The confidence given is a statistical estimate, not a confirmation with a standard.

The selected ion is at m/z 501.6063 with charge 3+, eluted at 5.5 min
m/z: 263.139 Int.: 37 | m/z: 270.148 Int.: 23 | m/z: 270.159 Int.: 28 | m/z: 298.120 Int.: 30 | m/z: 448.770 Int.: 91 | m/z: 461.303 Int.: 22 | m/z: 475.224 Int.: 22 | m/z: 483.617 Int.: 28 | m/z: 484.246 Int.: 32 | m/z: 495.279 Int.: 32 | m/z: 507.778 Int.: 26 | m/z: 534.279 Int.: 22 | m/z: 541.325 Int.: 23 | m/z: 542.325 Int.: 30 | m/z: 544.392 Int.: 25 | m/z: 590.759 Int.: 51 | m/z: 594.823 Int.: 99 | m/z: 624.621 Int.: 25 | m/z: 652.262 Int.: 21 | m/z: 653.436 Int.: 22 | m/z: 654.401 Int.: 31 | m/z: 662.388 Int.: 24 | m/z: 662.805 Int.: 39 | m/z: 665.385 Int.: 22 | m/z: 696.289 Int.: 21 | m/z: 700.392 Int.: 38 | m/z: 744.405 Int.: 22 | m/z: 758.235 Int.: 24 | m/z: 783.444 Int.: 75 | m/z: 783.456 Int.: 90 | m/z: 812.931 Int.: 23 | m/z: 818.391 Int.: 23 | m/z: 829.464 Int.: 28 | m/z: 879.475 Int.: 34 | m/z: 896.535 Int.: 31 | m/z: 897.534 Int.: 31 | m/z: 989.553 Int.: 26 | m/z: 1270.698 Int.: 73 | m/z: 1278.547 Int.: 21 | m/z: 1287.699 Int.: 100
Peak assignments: y4 = 541.325, y5 = 654.401, y6 = 783.444, y7 = 896.535, y7(2+) = 448.770, y9(2+) = 594.823, y10 = 1287.699, y10-17 = 1270.698, y7+i = 897.534
Proposed sequence: NTVYELELTHRK
Chance of being right: 99%
Modifications: none
Theoretical neutral mass: 1501.7889 Da
Precursor error: +5.4 ppm
Intensity explained: 38%
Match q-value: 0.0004
Protein: General transcriptional corepressor TUP1 (TUP1, P16649)
Taxon: Saccharomyces cerevisiae
Observed mass: 1501.797 Da

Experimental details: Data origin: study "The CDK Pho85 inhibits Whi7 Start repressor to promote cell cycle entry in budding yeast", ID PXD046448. Organism of origin: Saccharomyces cerevisiae. Sample conditions: genotype: wild type. Peptides were produced with trypsin as the protease.